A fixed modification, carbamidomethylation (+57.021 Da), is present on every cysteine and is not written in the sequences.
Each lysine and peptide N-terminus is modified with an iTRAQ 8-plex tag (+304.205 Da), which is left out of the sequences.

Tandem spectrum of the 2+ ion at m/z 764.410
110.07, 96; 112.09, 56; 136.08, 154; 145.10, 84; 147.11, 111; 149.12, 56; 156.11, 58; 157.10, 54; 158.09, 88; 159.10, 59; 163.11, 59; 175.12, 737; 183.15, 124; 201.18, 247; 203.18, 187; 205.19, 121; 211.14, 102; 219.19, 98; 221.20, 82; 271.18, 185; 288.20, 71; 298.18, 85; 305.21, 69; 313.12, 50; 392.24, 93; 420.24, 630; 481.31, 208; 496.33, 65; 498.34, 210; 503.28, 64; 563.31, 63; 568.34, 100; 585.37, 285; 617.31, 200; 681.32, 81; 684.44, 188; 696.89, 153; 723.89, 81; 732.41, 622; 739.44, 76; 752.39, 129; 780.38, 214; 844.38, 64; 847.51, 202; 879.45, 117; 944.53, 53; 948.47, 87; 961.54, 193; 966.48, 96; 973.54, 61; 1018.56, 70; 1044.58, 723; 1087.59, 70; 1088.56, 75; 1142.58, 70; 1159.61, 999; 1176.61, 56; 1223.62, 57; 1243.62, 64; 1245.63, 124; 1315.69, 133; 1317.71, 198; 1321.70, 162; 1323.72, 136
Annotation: 175.12 is y1 +R, 288.20 is y2 +I, 498.34 is y4 +PI, 585.37 is y5 +S, 684.44 is y6 +V, 847.51 is y7 +Y, 961.54 is y8 +N, 420.24 is b1 +D, 681.32 is b3 +M(ox)N, 844.38 is b4 +Y, 158.09 is y1-NH3, 271.18 is y2-NH3, 481.31 is y4-NH3, 568.34 is y5-NH3, 944.53 is y8-NH3, 1044.58 is y9-CH4SO, 503.28 is b2-CH4SO, 879.45 is b5-CH4SO, 966.48 is b6-CH4SO, 392.24 is a1, 732.41 is precursor-CH4SO++, 298.18 is SPI internal, 112.09 is imm(R-NH3), 136.08 is imm(Y)
First choice: DM(ox)NYVSPIIR (0.99)
PTMs: oxidation on M2 | Theoretical neutral mass: 1526.8070 Da | Intensity explained: 51% | Measured neutral mass: 1526.805 Da | Order not shown by the fragments: P7-I8

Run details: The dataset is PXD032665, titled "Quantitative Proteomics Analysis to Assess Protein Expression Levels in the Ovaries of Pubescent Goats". The origin of the sample is Capra hircus. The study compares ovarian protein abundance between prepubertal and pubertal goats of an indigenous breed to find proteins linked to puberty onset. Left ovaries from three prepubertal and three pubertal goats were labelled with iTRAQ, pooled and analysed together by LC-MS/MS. The sample: strain: Anhui white goat; material: ovary; itraq mix: prepubertal and pubertal ovaries. Digestion enzyme: trypsin. The experiment used Q Exactive HF as its mass spectrometer.